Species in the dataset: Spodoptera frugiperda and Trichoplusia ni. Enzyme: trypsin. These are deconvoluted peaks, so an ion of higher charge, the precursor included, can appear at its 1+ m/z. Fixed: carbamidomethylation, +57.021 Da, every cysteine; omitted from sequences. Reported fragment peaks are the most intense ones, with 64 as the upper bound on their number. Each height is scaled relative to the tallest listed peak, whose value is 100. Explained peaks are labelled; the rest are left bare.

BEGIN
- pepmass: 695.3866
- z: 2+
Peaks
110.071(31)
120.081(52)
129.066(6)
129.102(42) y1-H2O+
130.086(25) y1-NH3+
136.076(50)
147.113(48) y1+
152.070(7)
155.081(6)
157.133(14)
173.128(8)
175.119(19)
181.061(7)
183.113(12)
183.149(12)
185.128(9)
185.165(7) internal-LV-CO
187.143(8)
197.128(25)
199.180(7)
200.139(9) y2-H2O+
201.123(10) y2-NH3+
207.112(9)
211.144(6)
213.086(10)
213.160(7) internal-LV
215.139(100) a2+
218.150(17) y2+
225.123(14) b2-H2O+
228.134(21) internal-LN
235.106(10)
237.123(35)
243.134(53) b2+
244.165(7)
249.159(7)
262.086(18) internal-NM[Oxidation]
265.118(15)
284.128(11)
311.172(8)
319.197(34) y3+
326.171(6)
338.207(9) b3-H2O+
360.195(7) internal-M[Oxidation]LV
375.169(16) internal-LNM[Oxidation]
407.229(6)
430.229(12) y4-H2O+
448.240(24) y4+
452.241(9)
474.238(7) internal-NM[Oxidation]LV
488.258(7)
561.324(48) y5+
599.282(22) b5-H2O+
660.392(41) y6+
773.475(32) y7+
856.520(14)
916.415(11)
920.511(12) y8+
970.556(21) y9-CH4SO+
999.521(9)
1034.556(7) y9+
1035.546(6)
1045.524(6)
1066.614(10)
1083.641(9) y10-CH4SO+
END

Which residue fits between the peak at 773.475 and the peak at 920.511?
Measured gap 147.036 versus residue mass 147.035: a match to methionine (M) with oxidation.

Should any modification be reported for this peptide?
Yes, it is modified: oxidation on M5.

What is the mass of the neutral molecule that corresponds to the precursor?
A neutral mass of 1388.759 Da follows from (m/z − 1.00728) × 2.

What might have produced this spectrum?
1. ELLNM[Oxidation]LVLETAK | 99%

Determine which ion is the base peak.
The m/z 215.139 peak is a2+, meaning the first 2 residues (EL), charge 1+, minus CO.

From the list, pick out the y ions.
y1, y2, y3, y4, y5, y6, y7, y8 and y9.

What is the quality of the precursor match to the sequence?
+0.1 ppm, based on a calculated m/z of 695.3865.

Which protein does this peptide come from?
Uncharacterized protein LOC118277042 (LOC118277042, A0A9R0EQS6, Spodoptera frugiperda), residues 748 to 759 (other genes whose proteins hold it: 1).